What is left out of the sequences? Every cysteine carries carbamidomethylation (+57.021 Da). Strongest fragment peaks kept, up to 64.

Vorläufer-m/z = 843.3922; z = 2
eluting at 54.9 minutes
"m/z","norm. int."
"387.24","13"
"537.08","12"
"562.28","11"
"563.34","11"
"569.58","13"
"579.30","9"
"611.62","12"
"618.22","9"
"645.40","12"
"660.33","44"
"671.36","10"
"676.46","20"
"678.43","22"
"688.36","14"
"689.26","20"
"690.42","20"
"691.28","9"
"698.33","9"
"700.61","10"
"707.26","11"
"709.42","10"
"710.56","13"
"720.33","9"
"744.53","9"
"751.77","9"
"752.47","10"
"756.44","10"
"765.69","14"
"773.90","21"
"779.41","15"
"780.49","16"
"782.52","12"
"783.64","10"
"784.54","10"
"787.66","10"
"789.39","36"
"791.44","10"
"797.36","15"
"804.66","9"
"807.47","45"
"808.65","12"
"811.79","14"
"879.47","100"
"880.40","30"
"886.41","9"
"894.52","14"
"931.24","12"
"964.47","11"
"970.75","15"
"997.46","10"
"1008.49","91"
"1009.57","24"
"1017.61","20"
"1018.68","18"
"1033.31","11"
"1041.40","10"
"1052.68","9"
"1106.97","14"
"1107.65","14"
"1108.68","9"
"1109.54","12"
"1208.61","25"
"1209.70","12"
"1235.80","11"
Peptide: GFCLTVEPGCYINR
ID confidence: probable, 90%
Chemical formula: C73H112N20O22S2
Calculated mass: 1684.7701 Da
Precursor error: -0.2 ppm
Explained intensity: 45%
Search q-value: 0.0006
Protein match: Xaa-Pro dipeptidase (TCDM_03358, V5B3T7)
Position in protein: 404-417
Species: Trypanosoma cruzi
Measured neutral mass: 1684.770 Da
Peaks accounted for: 579.30 -> b5+; 660.33 -> b6-H2O+; 678.43 -> b6+; 782.52 -> y6+; 789.39 -> b7-H2O+; 807.47 -> b7+; 808.65 -> b7+ isotope; 879.47 -> y7+; 880.40 -> y7+ isotope; 886.41 -> b8-H2O+; 1008.49 -> y8+; 1009.57 -> y8+ isotope; 1107.65 -> y9+; 1108.68 -> y9+ isotope; 1208.61 -> y10+; 1209.70 -> y10+ isotope

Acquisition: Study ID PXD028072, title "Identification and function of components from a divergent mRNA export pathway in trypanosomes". Species sampled: Trypanosoma cruzi Dm28c. Experimental condition: strain: Dm28c; genotype: wild type. Proteins were subjected to digestion with trypsin. Source instrument: LTQ Orbitrap XL ETD. Fragments were measured at unit resolution, so match them within 0.5 m/z.